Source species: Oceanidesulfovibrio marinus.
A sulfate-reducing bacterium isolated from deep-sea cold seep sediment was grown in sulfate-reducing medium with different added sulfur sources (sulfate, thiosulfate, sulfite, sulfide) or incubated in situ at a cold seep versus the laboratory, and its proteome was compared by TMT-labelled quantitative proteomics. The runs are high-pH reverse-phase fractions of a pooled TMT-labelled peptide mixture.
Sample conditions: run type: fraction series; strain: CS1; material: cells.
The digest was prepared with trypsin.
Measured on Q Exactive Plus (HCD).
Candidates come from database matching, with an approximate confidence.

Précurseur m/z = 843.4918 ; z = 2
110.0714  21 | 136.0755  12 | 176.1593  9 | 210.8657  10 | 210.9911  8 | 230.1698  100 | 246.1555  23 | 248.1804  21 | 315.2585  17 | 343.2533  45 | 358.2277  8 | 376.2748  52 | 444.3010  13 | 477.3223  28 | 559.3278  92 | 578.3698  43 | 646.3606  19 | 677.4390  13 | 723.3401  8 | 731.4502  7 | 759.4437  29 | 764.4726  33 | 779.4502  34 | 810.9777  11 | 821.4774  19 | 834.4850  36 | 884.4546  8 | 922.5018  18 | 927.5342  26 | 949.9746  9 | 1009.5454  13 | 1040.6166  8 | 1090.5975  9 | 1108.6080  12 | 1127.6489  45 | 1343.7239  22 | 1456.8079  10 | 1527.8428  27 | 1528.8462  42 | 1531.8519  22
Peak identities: 376.2748 is y1 +K(tmt), 477.3223 is y2 +T, 578.3698 is y3 +T, 677.4390 is y4 +V, 764.4726 is y5 +S, 927.5342 is y6 +Y, 1040.6166 is y7 +L, 1127.6489 is y8 +S, 1343.7239 is y10 +TD, 343.2533 is b1 +(tmt)-L, 444.3010 is b2 +T, 559.3278 is b3 +D, 646.3606 is b4 +S, 759.4437 is b5 +L, 922.5018 is b6 +Y, 1009.5454 is b7 +S, 1108.6080 is b8 +V, 1090.5975 is b8-18, 315.2585 is a1, 731.4502 is a5, 834.4850 is precursor-18(2+), 136.0755 is Y immonium, 230.1698 is intact tag
Proposed peptides:
1. (tmt)-LTDSLYSVTTK(tmt) | 0.99
Modifications: a TMT 6/10/11-plex tag on the N-terminus and a TMT 6/10/11-plex tag on K11
Chemical formula: C70[13C]8H130N14[15N]2O24
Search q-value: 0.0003
Organism: Oceanidesulfovibrio marinus
Observed mass: 1684.969 Da
Stretches of unproven order: none